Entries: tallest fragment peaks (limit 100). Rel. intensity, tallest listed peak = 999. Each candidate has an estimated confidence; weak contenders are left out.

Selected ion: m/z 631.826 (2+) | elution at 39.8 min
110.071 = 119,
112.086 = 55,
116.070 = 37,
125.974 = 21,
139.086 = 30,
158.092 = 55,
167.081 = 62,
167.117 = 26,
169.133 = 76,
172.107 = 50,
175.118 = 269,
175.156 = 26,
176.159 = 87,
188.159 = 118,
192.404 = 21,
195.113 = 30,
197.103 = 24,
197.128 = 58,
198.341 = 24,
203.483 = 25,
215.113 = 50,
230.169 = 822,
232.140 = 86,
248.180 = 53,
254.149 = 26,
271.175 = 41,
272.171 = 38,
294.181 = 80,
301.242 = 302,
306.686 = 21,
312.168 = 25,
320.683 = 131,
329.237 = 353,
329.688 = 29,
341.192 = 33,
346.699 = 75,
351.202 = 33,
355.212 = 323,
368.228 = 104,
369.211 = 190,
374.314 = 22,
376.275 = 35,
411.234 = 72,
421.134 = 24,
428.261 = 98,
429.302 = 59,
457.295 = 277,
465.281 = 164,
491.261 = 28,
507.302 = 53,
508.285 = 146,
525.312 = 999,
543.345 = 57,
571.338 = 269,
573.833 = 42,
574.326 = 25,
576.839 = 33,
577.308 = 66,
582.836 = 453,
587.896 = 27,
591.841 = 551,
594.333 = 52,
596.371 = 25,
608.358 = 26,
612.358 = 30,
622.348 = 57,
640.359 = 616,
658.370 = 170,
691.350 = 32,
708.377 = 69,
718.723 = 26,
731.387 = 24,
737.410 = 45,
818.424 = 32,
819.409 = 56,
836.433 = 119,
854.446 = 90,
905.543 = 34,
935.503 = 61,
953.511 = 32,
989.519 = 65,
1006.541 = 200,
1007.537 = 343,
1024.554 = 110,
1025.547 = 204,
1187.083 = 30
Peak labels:
ion	m/z
y1 +R	175.118
y2 +G	232.140
y4 +PV	428.261
y5 +P	525.312
b1 +(+229.16)-V	329.237
b2 +Q	457.295
b3 +N	571.338
y1-17	158.092
y2-17	215.113
y4-17	411.234
y5-17	508.285
y6-98	594.333
y7-98	708.377
y8-98	836.433
b4-98	640.359
b5-98	737.410
a1	301.242
a2	429.302
a3	543.345
parent-98^2	582.836
internal PP-28	167.117
internal PV-28	169.133
internal PP	195.113
internal PV	197.128
internal PVG	254.149
internal PPV	294.181
internal PPVG	351.202
R-17 immonium	112.086
cleaved tag	230.169
Leading candidate: (+229.16)-VQNS(+79.97)PPVGR
Estimated confidence: confident
Modified residues: a TMT 6/10/11-plex tag on the N-terminus and phosphorylation on S4
Elemental formula: C48[13C]4H89N15[15N]O18P
Calculated mass: 1261.6383 Da
Intensity explained: 56%
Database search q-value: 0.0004
Precursor neutral mass: 1261.637 Da
Order not shown by the fragments: P6-V7

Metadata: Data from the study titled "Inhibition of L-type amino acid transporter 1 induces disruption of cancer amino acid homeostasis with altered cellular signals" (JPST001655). The sample derives from Homo sapiens. Sample details: material: biliary tract cancer cells; strain: KKU-055; time: 30 min; extract: Fe(III)-IMAC phosphopeptide enrichment. Protein digestion was performed with trypsin. Instrument = Q Exactive.